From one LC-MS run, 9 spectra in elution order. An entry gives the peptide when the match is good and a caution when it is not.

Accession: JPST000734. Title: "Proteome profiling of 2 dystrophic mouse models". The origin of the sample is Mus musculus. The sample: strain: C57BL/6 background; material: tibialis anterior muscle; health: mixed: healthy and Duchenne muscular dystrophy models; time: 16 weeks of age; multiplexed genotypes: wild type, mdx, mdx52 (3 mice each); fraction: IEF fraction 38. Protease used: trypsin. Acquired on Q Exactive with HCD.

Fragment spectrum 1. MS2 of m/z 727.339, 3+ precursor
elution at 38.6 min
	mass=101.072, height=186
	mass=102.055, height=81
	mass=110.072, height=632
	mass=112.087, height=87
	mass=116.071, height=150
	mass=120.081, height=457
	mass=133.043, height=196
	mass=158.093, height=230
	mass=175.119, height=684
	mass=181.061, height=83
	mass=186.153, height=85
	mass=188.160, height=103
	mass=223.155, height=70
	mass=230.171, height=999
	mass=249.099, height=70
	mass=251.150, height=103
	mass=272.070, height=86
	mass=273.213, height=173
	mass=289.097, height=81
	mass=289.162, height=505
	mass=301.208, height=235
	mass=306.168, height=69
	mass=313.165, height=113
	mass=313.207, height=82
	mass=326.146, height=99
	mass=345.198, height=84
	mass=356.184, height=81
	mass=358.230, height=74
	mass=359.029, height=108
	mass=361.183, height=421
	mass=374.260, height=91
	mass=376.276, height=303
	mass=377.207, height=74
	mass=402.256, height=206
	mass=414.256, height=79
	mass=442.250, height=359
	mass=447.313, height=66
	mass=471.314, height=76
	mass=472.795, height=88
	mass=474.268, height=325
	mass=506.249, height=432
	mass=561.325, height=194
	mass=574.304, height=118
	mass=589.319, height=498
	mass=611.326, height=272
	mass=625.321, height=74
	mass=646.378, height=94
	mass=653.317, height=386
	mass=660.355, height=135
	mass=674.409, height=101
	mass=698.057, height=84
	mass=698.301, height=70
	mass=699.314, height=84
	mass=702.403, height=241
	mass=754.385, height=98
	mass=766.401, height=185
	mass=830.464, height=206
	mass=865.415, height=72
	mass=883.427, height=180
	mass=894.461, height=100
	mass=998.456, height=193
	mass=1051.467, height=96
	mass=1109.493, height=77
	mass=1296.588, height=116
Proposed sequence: [TMT6plex]-M[Oxidation]EFLQC[Carbamidomethyl]QDEE[Methyl]HIGER
Estimated confidence: 85%
Theoretical neutral mass: 2178.9877 Da; Intensity explained: 66%; Protein: Isoform 3 of Titin (Ttn, A2ASS6-3); Residues: 4308-4322
Annotation:
175.119 y1
361.183 y3
474.268 y4
611.326 y5
306.168 y5²⁺
754.385 y6
883.427 y7
998.456 y8
377.207 b1
506.249 b2
653.317 b3
766.401 b4
894.461 b5
158.093 y1-NH3
865.415 y7-H2O
1109.493 y9-NH3
442.250 b2-CH4SO
589.319 b3-CH4SO
702.403 b4-CH4SO
830.464 b5-CH4SO
625.321 a3
223.155 internal-HI-CO
251.150 internal-HI
289.097 internal-QC[Carbamidomethyl]
101.072 Q immonium
102.055 E immonium
110.072 H immonium
112.087 R-NH3 immonium
120.081 F immonium
133.043 C(cam) immonium
230.171 tag ion

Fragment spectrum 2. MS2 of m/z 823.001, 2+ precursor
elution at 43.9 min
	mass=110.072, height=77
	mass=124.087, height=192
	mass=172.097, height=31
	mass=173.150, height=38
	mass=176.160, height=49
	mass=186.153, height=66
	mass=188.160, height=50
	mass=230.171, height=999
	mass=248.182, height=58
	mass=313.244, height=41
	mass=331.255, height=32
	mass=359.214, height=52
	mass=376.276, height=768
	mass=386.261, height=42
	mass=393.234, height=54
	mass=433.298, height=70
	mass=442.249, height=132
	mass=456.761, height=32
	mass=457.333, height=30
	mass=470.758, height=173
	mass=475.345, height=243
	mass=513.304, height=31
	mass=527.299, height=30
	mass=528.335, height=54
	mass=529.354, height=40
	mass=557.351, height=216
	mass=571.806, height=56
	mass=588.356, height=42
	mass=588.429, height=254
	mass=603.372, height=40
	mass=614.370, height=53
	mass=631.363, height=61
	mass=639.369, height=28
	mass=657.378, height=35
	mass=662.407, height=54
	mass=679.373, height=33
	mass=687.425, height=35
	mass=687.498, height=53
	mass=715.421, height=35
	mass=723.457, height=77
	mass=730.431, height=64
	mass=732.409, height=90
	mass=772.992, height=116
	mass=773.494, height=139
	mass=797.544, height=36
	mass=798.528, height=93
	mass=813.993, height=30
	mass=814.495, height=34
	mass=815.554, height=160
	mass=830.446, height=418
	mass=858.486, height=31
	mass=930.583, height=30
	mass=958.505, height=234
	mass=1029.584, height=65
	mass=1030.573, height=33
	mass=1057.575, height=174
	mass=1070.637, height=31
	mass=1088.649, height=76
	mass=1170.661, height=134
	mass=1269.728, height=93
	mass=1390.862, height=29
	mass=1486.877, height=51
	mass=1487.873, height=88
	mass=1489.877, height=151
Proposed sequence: [TMT6plex]-VK[Succinyl]GTDQVLVK[TMT6plex]
Estimated confidence: 90%
Theoretical neutral mass: 1643.9864 Da; Intensity explained: 63%; Protein: Titin (Ttn, A2ASS6); Residues: 33073-33082
Annotation:
376.276 y1
475.345 y2
588.429 y3
687.498 y4
815.554 y5
930.583 y6
1088.649 y8
557.351 b2
614.370 b3
715.421 b4
830.446 b5
958.505 b6
1057.575 b7
1170.661 b8
1269.728 b9
457.333 y2-H2O
798.528 y5-NH3
1070.637 y8-H2O
529.354 a2
687.425 a4
1029.584 a7
813.993 p-H2O²⁺
814.495 p-NH3²⁺
230.171 tag ion

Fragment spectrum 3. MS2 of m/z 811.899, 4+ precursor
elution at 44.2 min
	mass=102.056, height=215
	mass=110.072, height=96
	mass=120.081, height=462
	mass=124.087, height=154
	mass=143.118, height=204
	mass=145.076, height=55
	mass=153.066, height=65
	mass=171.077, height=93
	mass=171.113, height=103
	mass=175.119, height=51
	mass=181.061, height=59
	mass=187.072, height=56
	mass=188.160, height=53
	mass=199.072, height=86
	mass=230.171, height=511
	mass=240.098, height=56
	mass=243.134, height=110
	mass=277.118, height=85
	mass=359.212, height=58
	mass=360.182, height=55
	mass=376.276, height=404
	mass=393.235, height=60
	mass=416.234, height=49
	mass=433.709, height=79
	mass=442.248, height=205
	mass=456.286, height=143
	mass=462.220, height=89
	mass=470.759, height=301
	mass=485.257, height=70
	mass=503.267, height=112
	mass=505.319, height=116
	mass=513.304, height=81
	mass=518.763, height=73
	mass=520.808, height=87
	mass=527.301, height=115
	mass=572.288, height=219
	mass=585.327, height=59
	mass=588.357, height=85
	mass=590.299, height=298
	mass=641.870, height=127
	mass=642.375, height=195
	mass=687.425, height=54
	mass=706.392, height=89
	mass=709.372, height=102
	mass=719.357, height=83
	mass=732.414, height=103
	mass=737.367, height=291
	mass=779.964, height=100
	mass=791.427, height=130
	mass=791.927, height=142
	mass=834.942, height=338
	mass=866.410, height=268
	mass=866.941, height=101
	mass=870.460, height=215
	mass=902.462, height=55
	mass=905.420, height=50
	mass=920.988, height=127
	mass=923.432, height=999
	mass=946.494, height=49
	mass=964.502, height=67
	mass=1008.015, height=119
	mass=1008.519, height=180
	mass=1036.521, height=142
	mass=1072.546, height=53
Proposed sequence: [TMT6plex]-EGSSFEGLESSTASSM[Oxidation]ELEELRHEK[TMT6plex] via the M+1 peak
Estimated confidence: 99%
Theoretical neutral mass: 3242.5655 Da; Intensity explained: 71%; Protein: Golgin subfamily A member 5 (Golga5, Q9QYE6); Residues: 449-473
Annotation:
376.276 y1
505.319 y2
642.375 y3
456.286 y5²⁺
520.808 y6²⁺
585.327 y7²⁺
641.870 y8²⁺
706.392 y9²⁺
866.941 y12²⁺
902.462 y13²⁺
359.212 b1
416.234 b2
503.267 b3
590.299 b4
737.367 b5
866.410 b6
923.432 b7
1036.521 b8
834.942 y12-CH4SO²⁺
870.460 y13-CH4SO²⁺
485.257 b3-H2O
572.288 b4-H2O
719.357 b5-H2O
905.420 b7-H2O
709.372 a5
1008.519 a8
143.118 internal-GL-CO
171.113 internal-GL
187.072 internal-EG
243.134 internal-LE
277.118 internal-FE
102.056 E immonium
110.072 H immonium
120.081 F immonium
230.171 tag ion

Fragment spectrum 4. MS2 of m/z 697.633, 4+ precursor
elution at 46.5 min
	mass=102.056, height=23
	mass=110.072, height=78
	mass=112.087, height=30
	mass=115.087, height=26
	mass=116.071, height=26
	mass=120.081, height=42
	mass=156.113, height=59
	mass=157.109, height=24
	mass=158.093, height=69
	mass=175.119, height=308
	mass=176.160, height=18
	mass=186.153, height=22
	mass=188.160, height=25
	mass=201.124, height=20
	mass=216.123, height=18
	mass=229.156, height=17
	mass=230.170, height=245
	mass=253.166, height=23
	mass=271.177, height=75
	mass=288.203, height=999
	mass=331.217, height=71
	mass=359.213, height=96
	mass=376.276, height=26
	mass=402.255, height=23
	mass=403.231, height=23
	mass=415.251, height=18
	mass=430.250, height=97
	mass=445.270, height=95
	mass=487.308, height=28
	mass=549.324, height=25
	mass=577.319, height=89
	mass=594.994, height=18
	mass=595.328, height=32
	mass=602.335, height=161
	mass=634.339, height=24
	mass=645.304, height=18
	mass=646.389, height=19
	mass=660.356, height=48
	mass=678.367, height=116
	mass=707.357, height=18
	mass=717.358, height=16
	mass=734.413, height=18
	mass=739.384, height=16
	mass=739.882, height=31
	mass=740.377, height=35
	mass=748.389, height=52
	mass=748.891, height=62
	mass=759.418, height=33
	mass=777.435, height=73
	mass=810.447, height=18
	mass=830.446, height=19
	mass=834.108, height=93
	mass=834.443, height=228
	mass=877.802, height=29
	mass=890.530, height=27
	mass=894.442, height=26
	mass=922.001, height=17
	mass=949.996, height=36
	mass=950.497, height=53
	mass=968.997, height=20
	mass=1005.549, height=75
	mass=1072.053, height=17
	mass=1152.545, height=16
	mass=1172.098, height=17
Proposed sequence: [TMT6plex]-EAFTVIDQNRDGIID[Dehydrated]K[TMT6plex]EDLR
Estimated confidence: 40%
Alternative assignments: [TMT6plex]-EAFTVIDQNRD[Dehydrated]GIIDK[TMT6plex]EDLR 40%
Annotation (first sequence):
175.119 y1
288.203 y2
403.231 y3
445.270 y5²⁺
594.994 y13³⁺
359.213 b1
430.250 b2
577.319 b3
678.367 b4
777.435 b5
1005.549 b7
949.996 b15²⁺
834.108 b18³⁺
157.109 y1-H2O
158.093 y1-NH3
271.177 y2-NH3
660.356 b4-H2O
759.418 b5-H2O
331.217 a1
402.255 a2
549.324 a3
201.124 internal-TV
487.308 internal-K[TMT6plex]E
602.335 internal-K[TMT6plex]ED
102.056 E immonium
112.087 R-NH3 immonium
120.081 F immonium
230.170 tag ion
595.328 y13³⁺ M+1
834.443 b18³⁺ M+1
950.497 b15²⁺ M+1

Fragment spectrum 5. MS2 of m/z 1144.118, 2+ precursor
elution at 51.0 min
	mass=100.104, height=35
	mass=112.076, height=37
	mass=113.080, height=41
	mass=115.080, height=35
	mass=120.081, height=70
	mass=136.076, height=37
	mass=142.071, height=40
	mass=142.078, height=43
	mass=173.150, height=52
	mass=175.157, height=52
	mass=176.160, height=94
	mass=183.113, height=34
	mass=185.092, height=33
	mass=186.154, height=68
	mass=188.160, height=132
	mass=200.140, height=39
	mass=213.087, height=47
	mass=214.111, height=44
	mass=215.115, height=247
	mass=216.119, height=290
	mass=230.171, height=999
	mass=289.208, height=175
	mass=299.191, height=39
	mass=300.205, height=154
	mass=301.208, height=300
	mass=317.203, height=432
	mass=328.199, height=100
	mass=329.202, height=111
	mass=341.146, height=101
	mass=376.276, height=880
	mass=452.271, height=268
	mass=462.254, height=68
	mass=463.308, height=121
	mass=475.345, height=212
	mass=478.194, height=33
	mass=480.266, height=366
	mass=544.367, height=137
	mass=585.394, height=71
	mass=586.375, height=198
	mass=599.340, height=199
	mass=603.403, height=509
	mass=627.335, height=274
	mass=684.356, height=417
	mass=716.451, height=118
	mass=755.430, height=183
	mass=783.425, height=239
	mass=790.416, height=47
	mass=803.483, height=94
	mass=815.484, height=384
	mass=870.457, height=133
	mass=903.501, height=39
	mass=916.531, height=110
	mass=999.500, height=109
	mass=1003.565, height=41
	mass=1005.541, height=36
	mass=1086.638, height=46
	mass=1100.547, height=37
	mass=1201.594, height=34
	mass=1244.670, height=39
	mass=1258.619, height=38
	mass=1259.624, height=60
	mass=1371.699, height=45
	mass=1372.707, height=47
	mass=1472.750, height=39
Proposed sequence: [TMT6plex]-SYFGVSETTGLTPDQVK[TMT6plex]
Estimated confidence: 99%
Theoretical neutral mass: 2286.2149 Da; Intensity explained: 71%; Protein: Sarcoplasmic/endoplasmic reticulum calcium ATPase 1 (Atp2a1, Q8R429); Residues: 14-30
Annotation:
376.276 y1
475.345 y2
603.403 y3
815.484 y5
916.531 y6
1086.638 y8
317.203 b1
480.266 b2
627.335 b3
684.356 b4
783.425 b5
870.457 b6
999.500 b7
1100.547 b8
1201.594 b9
1258.619 b10
1371.699 b11
1472.750 b12
585.394 y3-H2O
586.375 y3-NH3
462.254 b2-H2O
289.208 a1
452.271 a2
599.340 a3
755.430 a5
185.092 internal-PD-CO
213.087 internal-PD
341.146 internal-PDQ
120.081 F immonium
136.076 Y immonium
230.171 tag ion
1372.707 b11 M+1

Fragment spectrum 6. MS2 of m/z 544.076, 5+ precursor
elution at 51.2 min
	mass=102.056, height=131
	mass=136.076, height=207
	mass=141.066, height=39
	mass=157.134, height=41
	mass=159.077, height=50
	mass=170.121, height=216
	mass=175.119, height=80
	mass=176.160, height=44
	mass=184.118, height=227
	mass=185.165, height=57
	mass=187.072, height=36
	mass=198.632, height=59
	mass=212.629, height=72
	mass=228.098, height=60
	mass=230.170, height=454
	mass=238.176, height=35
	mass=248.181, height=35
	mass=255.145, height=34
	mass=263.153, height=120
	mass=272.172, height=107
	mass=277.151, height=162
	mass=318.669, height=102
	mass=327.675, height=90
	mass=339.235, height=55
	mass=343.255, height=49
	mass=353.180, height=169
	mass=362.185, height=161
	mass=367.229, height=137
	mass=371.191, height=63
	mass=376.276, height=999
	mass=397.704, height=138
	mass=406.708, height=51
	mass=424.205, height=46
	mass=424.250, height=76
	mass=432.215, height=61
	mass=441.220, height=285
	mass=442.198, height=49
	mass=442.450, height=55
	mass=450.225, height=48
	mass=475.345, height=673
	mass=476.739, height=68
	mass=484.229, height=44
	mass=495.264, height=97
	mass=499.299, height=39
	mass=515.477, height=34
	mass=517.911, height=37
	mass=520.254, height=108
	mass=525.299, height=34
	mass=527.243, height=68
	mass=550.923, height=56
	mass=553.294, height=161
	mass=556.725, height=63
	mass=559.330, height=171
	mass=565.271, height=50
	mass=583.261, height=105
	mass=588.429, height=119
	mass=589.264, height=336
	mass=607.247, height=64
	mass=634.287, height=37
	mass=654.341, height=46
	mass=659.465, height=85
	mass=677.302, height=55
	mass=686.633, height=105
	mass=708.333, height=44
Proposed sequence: [TMT6plex]-HGETSASASLLEEADYEALVK[TMT6plex], carrying a calcium ion in place of two protons (+37.947 Da) at an undetermined site
Estimated confidence: 90%
Protein: Titin (Ttn, A2ASS6); Residues: 1164-1184
Annotation:
376.276 y1
475.345 y2
238.176 y2²⁺
588.429 y3
659.465 y4
367.229 b1
184.118 b1²⁺
424.250 b2
212.629 b2²⁺
553.294 b3
277.151 b3²⁺
654.341 b4
327.675 b4²⁺
371.191 b5²⁺
406.708 b6²⁺
450.225 b7²⁺
708.333 y10-H2O²⁺
318.669 b4-H2O²⁺
362.185 b5-H2O²⁺
397.704 b6-H2O²⁺
441.220 b7-H2O²⁺
476.739 b8-H2O²⁺
520.254 b9-H2O²⁺
339.235 a1
525.299 a3
141.066 internal-SA-H2O
159.077 internal-SA
187.072 internal-GE
102.056 E immonium
136.076 Y immonium
230.170 tag ion

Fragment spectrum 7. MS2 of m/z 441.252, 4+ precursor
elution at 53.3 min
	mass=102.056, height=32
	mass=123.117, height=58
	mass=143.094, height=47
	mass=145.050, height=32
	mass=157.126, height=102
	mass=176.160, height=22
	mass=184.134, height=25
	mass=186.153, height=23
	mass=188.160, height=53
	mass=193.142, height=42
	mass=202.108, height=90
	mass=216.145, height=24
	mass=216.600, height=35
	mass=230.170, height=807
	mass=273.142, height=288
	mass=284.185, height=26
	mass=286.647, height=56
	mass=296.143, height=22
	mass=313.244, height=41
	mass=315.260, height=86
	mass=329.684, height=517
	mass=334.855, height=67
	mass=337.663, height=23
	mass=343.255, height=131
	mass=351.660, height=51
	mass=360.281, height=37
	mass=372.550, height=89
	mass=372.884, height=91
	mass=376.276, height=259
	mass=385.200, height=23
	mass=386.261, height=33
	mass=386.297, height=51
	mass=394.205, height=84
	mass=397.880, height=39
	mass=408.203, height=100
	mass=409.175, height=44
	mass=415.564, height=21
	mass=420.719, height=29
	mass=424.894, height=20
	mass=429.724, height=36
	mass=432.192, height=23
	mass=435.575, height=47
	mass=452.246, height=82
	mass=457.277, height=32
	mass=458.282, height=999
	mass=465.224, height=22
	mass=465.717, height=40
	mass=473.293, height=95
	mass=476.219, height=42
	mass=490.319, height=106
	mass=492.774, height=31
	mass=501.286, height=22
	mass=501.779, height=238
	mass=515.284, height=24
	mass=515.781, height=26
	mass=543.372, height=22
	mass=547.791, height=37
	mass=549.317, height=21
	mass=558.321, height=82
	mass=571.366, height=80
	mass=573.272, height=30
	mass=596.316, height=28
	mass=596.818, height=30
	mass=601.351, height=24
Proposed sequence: [TMT6plex]-IDIPPGAVLENK[TMT6plex] and a calcium ion in place of two protons (+37.947 Da), position not fixed by the fragments
Estimated confidence: 90%
Protein: UTP--glucose-1-phosphate uridylyltransferase (Ugp2, Q91ZJ5); Residues: 486-497
Annotation:
376.276 y1
490.319 y2
547.791 y8²⁺
596.316 y9²⁺
343.255 b1
458.282 b2
571.366 b3
473.293 y2-NH3
315.260 a1
543.372 a3
230.170 tag ion
596.818 y9²⁺ M+1

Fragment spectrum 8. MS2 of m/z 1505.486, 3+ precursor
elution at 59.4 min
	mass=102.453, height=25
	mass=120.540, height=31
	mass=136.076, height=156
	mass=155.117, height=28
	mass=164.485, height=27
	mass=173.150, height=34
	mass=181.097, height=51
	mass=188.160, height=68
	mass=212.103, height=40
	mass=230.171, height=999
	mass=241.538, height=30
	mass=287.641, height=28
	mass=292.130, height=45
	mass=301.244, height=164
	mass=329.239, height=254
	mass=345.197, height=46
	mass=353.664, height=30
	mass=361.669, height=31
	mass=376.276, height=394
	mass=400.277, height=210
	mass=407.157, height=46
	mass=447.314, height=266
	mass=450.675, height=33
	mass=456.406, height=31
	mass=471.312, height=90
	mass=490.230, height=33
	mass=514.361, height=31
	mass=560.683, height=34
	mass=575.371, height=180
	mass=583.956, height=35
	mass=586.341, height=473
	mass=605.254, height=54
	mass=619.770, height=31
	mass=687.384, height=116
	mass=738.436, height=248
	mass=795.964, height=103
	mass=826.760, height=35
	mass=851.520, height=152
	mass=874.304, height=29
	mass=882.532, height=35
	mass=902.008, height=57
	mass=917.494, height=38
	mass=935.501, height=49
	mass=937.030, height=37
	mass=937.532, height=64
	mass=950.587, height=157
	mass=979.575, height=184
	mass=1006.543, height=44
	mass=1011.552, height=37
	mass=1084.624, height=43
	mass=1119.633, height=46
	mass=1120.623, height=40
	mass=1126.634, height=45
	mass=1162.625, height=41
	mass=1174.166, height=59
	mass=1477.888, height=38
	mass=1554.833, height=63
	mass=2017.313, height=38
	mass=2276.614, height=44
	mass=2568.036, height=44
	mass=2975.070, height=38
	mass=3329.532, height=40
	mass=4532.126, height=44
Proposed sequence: [TMT6plex]-VAADTFTALK[TMT6plex]NPNAM[Oxidation]LVNLEEGLAPTYQDVLYQAK[TMT6plex] via the M+2 peak
Estimated confidence: 65%
Alternative assignments: [TMT6plex]-VAADTFTALK[TMT6plex]NPN[Deamidated]AM[Oxidation]LVNLEEGLAPTYQDVLYQAK[TMT6plex] via the M+1 peak 30%
Annotation (first sequence):
376.276 y1
447.314 y2
575.371 y3
738.436 y4
851.520 y5
950.587 y6
1554.833 y11
329.239 b1
400.277 b2
471.312 b3
586.341 b4
687.384 b5
935.501 b7
1006.543 b8
1119.633 b9
795.964 b11²⁺
937.030 b14²⁺
917.494 b7-H2O
301.244 a1
212.103 internal-NP
292.130 internal-YQ
407.157 internal-YQD
490.230 internal-PTYQ
605.254 internal-PTYQD
136.076 Y immonium
230.171 tag ion
937.532 b14²⁺ M+1

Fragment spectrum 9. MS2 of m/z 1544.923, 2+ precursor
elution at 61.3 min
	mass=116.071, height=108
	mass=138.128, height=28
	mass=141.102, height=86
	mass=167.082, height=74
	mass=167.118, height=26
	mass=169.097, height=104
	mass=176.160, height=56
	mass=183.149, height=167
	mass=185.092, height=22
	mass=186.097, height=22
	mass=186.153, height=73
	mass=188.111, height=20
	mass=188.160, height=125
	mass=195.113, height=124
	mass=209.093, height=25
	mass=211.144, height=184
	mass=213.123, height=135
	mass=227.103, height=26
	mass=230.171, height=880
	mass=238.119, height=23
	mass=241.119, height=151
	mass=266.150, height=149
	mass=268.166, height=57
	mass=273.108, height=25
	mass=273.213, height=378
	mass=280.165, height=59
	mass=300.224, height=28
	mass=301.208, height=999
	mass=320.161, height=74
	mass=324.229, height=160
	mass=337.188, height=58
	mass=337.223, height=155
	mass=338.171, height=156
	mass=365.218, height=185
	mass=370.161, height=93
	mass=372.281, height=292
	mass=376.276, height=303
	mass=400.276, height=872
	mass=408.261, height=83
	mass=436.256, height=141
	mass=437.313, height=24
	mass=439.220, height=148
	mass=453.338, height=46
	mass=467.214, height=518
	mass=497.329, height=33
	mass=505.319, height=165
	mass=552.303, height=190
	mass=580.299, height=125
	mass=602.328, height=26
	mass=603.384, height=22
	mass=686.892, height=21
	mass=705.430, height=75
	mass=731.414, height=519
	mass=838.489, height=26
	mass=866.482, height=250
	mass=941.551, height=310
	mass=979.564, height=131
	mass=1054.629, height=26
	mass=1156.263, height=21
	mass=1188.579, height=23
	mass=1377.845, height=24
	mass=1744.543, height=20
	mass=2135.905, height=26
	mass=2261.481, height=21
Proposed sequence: [TMT6plex]-AVPPE[Methyl]EIPPAVAPSIPLLLPLPEEK[TMT6plex]
Estimated confidence: 20%
Alternative assignments: [TMT6plex]-AVPPEE[Methyl]IPPAVAPSIPLLLPLPEEK[TMT6plex] 20%
Annotation (first sequence):
376.276 y1
505.319 y2
731.414 y4
941.551 y6
1054.629 y7
1377.845 y10
301.208 b1
400.276 b2
497.329 b3
866.482 b6
979.564 b7
273.213 a1
372.281 a2
838.489 a6
141.102 internal-PA-CO
167.082 internal-PS-H2O
167.118 internal-PP-CO
169.097 internal-PA
183.149 internal-IP-CO
185.092 internal-PS
195.113 internal-PP
209.093 internal-PE-H2O
211.144 internal-IP
213.123 internal-PE[Methyl]-CO
227.103 internal-PE
241.119 internal-PE[Methyl]
266.150 internal-PPA
268.166 internal-PAV
273.108 internal-E[Methyl]E
320.161 internal-PPE[Methyl]-H2O
324.229 internal-IPL
338.171 internal-PPE[Methyl]
365.218 internal-PPAV
370.161 internal-PE[Methyl]E
436.256 internal-PPAVA
437.313 internal-IPLL
467.214 internal-PPE[Methyl]E
580.299 internal-PPE[Methyl]EI
230.171 tag ion